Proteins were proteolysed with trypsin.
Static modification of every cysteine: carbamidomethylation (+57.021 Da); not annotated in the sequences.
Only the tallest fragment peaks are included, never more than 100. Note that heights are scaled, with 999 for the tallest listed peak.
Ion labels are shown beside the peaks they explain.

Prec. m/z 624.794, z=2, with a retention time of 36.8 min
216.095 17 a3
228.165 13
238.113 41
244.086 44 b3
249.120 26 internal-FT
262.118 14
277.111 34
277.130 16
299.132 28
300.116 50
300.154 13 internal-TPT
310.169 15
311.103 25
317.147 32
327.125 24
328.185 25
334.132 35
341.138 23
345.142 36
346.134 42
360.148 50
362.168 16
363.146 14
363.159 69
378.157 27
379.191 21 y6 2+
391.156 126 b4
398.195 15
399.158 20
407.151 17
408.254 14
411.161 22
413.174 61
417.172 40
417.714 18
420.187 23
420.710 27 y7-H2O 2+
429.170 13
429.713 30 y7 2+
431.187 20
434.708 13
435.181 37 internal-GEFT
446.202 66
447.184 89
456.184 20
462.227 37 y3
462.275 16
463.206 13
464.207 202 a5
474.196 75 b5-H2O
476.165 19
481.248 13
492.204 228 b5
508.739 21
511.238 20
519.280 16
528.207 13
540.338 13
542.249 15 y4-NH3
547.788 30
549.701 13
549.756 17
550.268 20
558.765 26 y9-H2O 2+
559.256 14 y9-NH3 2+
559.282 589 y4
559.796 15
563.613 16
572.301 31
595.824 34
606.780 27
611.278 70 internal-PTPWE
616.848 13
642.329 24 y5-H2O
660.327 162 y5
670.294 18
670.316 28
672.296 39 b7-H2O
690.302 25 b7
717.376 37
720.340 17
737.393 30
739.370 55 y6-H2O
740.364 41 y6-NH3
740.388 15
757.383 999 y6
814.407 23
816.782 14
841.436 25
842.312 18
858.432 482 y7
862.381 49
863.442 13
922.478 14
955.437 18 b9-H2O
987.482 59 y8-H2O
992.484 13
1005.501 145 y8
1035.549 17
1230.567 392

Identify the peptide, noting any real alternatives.
GGEFTPTPWEK
Reliability: 99%